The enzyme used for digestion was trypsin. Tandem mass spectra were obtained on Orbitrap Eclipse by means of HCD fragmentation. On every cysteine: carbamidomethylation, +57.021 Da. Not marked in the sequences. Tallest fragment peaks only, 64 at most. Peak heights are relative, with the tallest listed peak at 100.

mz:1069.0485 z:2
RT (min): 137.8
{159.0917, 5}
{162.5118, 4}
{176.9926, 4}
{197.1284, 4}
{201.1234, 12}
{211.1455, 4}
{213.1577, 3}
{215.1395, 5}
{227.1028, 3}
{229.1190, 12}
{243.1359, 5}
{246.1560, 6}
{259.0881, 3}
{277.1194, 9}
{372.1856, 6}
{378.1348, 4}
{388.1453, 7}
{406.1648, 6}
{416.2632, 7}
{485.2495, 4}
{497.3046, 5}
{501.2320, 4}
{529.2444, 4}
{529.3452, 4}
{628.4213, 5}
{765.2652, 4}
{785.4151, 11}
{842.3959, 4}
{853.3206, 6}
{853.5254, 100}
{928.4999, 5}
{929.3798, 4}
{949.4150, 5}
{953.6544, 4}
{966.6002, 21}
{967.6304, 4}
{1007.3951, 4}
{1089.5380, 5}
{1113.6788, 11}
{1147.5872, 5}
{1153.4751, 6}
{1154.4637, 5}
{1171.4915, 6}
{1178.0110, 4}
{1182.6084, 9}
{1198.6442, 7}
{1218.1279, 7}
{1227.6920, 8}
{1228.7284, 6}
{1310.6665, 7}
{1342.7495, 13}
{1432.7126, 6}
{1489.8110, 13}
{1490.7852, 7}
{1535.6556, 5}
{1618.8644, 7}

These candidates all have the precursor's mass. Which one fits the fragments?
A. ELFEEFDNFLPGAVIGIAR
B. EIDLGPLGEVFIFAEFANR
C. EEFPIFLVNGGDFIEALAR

ELFEEFDNFLPGAVIGIAR, labeled A. b and y ions matched in the spectrum: 12 for A, 1 for B and 3 for C.

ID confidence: 99%
Peak annotations:
| m/z | ion |
|---|---|
| 853.5254 | y9 |
| 966.6002 | y10 |
| 1342.7495 | y13 |
| 1489.8110 | y14 |
| 1113.6788 | y11 |
| 277.1194 | FE internal |
| 416.2632 | y4 |
| 1618.8644 | y15 |
| 246.1560 | y2 |
| 1171.4915 | b9 |
| 372.1856 | b3-H2O |
| 1153.4751 | b9-H2O |
| 628.4213 | y6 |
| 1154.4637 | b9-NH3 |
| 243.1359 | b2 |
| 215.1395 | a2 |
| 1007.3951 | b8-NH3 |
| 501.2320 | b4-H2O |
| 529.3452 | y5 |
| 211.1455 | LP internal |
| 213.1577 | VI internal |